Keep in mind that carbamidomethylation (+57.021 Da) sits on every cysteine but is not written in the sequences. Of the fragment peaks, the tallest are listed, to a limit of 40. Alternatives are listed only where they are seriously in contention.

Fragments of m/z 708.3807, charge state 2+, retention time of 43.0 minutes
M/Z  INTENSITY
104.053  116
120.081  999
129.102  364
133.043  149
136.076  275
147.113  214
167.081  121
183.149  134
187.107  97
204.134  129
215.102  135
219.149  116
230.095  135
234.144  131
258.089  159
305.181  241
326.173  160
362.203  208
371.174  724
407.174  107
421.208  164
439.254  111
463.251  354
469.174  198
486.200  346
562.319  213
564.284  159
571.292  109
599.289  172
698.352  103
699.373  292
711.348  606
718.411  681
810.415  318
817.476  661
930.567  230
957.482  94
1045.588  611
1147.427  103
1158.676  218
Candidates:
* CPIDIVGVVTGTGK - 99%
Molecular formula: C61H106N16O20S; Calculated mass: 1414.7490 Da; Mass error: -1.5 ppm; Explained intensity: 64%; Protein match: Phosphoribosylformylglycinamidine synthase (NEZAVI_LOCUS4577, A0A9P0E857); Organism: Nezara viridula; Stretches of unproven order: C1-P2, G7-V8
Fragment assignments: b3 (371.174); y8 (718.411); y9 (817.476); y11 (1045.588); y1-H2O (129.102); y5 (463.251); b4 (486.200); precursor-H2O++ (699.373); y3 (305.181); y10 (930.567); y12 (1158.676); y1 (147.113); y6 (562.319); y4 (362.203); b5 (599.289); int PID (326.173); b2 (258.089); a1 (133.043); a2 (230.095); y2 (204.134); int PIDI (439.254); a5 (571.292); b6 (698.352); y2-NH3 (187.107)

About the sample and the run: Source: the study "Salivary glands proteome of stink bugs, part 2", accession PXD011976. Origin (species): Nezara viridula. Conditions of this sample: material: salivary glands; sex and stage: mature female; extract: soluble protein extract, trypsin digest. The proteins underwent trypsin digestion. The instrument was Q Exactive Plus.